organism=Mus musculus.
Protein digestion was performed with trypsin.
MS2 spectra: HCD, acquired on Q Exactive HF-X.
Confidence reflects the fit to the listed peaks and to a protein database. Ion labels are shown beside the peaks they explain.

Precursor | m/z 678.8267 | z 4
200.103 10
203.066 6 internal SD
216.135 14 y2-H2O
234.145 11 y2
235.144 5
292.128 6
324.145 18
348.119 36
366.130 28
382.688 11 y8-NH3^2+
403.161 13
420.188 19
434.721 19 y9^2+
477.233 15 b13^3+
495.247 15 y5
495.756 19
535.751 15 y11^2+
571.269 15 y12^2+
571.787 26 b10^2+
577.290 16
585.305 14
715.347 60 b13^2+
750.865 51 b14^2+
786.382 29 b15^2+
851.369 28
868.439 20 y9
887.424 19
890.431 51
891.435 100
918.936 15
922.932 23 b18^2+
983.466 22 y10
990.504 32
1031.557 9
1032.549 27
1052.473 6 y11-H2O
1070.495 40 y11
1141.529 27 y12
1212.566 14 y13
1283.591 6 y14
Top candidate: RM[+15.9949]RPSSNTPVSEAAAASDSKGTSSSSK
Confidence: fairly high, 90%
Also possible: none in contention
Modified residues: oxidation on M2 | Chemical formula: C106H182N36O45S | Precursor error: -0.1 ppm | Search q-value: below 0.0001 | Observed mass: 2711.278 Da | Stretches of unproven order: R1-V10, S11-A13, S19-T22, S26-K27